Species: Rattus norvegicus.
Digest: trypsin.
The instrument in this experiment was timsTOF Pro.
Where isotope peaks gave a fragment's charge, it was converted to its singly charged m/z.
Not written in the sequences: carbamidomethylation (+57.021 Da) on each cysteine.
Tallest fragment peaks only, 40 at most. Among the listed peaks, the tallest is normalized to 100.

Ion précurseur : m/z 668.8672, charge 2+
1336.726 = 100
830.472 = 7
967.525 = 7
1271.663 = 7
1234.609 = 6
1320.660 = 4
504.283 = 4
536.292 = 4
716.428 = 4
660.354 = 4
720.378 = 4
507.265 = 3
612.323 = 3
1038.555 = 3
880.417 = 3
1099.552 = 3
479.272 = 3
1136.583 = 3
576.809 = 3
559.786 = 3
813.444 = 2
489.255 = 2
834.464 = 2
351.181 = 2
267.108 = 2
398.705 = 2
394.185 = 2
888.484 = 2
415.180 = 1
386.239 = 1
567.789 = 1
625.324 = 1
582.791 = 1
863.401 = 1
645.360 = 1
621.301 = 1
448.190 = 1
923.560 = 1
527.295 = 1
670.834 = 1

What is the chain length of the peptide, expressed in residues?
12 residues in total.

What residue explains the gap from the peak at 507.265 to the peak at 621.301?
Between the peaks lies a gap of 114.036, matching asparagine (N), for which the residue mass is 114.043.

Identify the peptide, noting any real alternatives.
LANAHNVIVTER
Match confidence: confident
Alternatives: none

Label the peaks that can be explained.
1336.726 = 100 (parent)
830.472 = 7 (y7)
967.525 = 7 (y8)
1271.663 = 7 (unassigned)
1234.609 = 6 (unassigned)
1320.660 = 4 (unassigned)
504.283 = 4 (y4)
536.292 = 4 (unassigned)
716.428 = 4 (y6)
660.354 = 4 (parent-NH3(2+))
720.378 = 4 (b7)
507.265 = 3 (b5)
612.323 = 3 (y11(2+))
1038.555 = 3 (y9)
880.417 = 3 (unassigned)
1099.552 = 3 (unassigned)
479.272 = 3 (a5)
1136.583 = 3 (unassigned)
576.809 = 3 (y10(2+))
559.786 = 3 (unassigned)
813.444 = 2 (y7-NH3)
489.255 = 2 (b5-H2O)
834.464 = 2 (unassigned)
351.181 = 2 (unassigned)
267.108 = 2 (unassigned)
398.705 = 2 (unassigned)
394.185 = 2 (int ANAH)
888.484 = 2 (unassigned)
415.180 = 1 (unassigned)
386.239 = 1 (unassigned)
567.789 = 1 (unassigned)
625.324 = 1 (unassigned)
582.791 = 1 (unassigned)
863.401 = 1 (unassigned)
645.360 = 1 (unassigned)
621.301 = 1 (b6)
448.190 = 1 (unassigned)
923.560 = 1 (unassigned)
527.295 = 1 (unassigned)
670.834 = 1 (unassigned)

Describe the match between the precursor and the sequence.
With a calculated m/z of 668.8702, the error comes to -4.5 ppm.

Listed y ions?
y4, y6, y7, y8, y9, y10 and y11.